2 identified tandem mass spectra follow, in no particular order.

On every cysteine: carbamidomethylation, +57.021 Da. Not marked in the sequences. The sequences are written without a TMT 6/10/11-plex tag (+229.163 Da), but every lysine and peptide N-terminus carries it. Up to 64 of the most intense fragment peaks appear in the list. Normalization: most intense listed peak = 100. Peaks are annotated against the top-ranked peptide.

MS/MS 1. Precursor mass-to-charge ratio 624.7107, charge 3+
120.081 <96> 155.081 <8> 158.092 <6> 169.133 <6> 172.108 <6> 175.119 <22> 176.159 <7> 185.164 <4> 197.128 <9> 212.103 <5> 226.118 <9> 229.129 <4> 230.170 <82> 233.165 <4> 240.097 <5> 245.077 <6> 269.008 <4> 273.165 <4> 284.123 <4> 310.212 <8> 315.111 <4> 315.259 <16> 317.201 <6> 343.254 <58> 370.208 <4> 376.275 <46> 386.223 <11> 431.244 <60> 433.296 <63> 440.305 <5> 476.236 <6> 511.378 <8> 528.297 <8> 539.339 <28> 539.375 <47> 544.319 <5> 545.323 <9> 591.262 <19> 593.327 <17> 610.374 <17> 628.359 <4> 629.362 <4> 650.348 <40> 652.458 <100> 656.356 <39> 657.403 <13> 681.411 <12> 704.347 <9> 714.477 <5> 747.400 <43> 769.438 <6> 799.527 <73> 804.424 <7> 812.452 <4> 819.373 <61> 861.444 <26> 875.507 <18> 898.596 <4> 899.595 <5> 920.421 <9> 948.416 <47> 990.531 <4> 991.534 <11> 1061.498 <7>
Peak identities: 376.275: y1+ +K | 433.296: y2+ +G | 593.327: y3+ +C | 650.348: y4+ +G | 747.400: y5+ +P | 804.424: y6+ +G | 861.444: y7+ +G | 343.254: b1+ +L | 440.305: b2+ +P | 539.375: b3+ +V | 652.458: b4+ +I | 799.527: b5+ +F | 898.596: b6+ +V | 315.259: a1+ | 511.378: a3+ | 155.081: int(GP) | 169.133: int(PV-CO) | 197.128: int(PV) | 212.103: int(GGP) | 310.212: int(PVI) | 315.111: int(PGC) | 120.081: immonium F | 230.170: whole tag
Proposed peptide: LPVIFVLGGPGCGK (near certain, 99%)
PTMs: only the fixed ones
Theoretical neutral mass: 1871.1109 Da
Error: -0.3 ppm

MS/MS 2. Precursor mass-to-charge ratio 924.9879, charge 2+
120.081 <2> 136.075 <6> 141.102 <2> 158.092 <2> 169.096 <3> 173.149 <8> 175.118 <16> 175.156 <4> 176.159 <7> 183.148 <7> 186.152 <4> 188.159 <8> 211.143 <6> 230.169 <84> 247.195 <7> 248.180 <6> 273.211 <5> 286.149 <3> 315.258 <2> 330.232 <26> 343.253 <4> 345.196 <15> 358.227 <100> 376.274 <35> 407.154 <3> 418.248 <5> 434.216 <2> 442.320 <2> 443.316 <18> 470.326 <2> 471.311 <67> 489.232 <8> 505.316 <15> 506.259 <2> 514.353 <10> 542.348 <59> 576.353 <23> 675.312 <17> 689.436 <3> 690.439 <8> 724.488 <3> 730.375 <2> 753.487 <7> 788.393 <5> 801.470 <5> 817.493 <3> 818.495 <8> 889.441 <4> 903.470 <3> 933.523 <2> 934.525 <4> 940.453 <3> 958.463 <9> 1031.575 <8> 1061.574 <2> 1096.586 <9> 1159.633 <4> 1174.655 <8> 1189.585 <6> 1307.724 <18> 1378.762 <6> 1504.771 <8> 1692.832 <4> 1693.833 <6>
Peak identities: 175.118: y1+ +R | 434.216: y3+ +MQ | 1061.574: y9+ | 1174.655: y10+ +L | 1504.771: y14+ | 345.196: b1+ +D | 675.312: b5+ | 788.393: b6+ +L | 889.441: b7+ +T | 1189.585: b10+ +SVN | 158.092: y1-NH3+ | 286.149: y2-NH3+ | 958.463: b8-H2O+ | 418.248: a2+ | 230.169: whole tag
Proposed peptide: DTGGDLTSVNILMQR (very likely, 90%)
PTMs: only the fixed ones
Theoretical neutral mass: 1847.9614 Da
Error: -0.1 ppm

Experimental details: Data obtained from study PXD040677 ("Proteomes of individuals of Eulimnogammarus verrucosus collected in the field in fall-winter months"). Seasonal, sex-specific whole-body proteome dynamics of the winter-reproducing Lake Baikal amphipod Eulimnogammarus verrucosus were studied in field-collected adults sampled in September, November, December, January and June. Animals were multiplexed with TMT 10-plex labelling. Sample conditions: organism: Eulimnogammarus verrucosus; material: whole body; setting: lake littoral, field collected. Enzyme: trypsin. The mass spectrometer used for acquisition was Q Exactive HF. Fragment peaks have been charge-reduced to 1+ wherever their charge could be determined.